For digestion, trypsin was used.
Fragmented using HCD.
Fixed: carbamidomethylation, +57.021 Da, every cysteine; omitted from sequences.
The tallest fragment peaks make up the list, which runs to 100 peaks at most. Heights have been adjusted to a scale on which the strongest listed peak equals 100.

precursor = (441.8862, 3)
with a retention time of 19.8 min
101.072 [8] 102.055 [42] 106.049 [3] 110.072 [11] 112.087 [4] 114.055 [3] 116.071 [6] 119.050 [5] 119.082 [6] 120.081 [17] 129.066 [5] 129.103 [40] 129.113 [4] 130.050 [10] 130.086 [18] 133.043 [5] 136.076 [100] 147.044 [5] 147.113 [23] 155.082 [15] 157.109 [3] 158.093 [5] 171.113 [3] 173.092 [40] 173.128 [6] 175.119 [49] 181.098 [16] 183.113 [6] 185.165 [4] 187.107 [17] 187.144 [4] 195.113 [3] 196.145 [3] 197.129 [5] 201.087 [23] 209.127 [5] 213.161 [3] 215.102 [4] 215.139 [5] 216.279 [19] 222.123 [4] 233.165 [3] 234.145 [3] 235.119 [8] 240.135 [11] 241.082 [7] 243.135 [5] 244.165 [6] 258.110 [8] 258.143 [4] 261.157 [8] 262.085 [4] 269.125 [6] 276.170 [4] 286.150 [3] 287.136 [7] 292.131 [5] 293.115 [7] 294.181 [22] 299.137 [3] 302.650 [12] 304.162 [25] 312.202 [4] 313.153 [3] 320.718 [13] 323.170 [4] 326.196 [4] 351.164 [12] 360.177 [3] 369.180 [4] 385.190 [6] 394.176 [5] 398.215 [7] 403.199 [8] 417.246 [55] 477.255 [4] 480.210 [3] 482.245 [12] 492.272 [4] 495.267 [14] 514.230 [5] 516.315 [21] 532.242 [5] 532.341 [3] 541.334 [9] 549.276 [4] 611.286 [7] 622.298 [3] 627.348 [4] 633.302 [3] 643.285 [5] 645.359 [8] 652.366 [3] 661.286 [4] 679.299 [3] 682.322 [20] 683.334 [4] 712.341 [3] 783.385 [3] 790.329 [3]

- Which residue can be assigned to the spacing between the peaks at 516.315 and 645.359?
  The two peaks differ by 129.044; this matches glutamate (E), residue mass 129.043.

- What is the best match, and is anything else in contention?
  EKYEEEVIER
Reliability: 99%
Alternatives: n/a

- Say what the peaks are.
  136.076 → imm(Y)
417.246 → y3
175.119 → y1
102.055 → a1
304.162 → y2
516.315 → y4
240.135 → b2-H2O
403.199 → b3-H2O
645.359 → y5
287.136 → y2-NH3
532.242 → b4-H2O
209.127 → y3++
158.093 → y1-NH3
258.143 → b2
627.348 → y5-H2O
112.087 → imm(R-NH3)
661.286 → b5-H2O
129.113 → imm(R)
286.150 → y2-H2O
679.299 → b5
157.109 → y1-H2O
790.329 → b6-H2O

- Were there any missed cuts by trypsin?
  1 missed, following K2.

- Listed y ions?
  y1, y2, y3, y4 and y5.

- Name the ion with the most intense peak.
  The ion at m/z 136.076 is imm(Y), corresponding to the immonium ion of tyrosine.